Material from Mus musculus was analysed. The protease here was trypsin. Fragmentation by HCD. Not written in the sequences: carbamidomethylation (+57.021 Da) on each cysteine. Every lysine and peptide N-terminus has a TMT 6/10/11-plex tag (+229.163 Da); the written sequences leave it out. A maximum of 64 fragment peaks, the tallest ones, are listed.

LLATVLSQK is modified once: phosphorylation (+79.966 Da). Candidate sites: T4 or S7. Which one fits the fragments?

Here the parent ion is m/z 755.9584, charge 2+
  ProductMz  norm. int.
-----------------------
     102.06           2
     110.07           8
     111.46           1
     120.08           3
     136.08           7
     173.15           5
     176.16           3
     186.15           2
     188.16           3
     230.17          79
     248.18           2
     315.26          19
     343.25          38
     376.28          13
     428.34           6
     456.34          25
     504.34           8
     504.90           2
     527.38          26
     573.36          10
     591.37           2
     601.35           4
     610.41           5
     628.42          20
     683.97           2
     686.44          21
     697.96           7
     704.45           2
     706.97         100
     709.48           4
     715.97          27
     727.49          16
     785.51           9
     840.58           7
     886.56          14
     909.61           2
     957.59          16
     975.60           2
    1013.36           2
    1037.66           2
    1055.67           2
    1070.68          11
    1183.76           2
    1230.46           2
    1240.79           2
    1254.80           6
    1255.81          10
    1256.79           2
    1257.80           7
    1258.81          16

The modified residue is S7: LLATVLS(+79.97)QK. The modification must be on S7, not on T4, to fit b4 at 628.42, b5 at 727.49 and b6 at 840.58.

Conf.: 99%
Matched peaks:
| m/z | ion |
|---|---|
| 376.28 | y1 |
| 504.34 | y2 |
| 343.25 | b1 |
| 456.34 | b2 |
| 527.38 | b3 |
| 628.42 | b4 |
| 727.49 | b5 |
| 840.58 | b6 |
| 573.36 | y3-H3PO4 |
| 686.44 | y4-H3PO4 |
| 785.51 | y5-H3PO4 |
| 886.56 | y6-H3PO4 |
| 957.59 | y7-H3PO4 |
| 1070.68 | y8-H3PO4 |
| 610.41 | b4-H2O |
| 709.48 | b5-H2O |
| 1037.66 | b8-H3PO4 |
| 315.26 | a1 |
| 428.34 | a2 |
| 706.97 | precursor-H3PO4²⁺ |
| 230.17 | tag ion |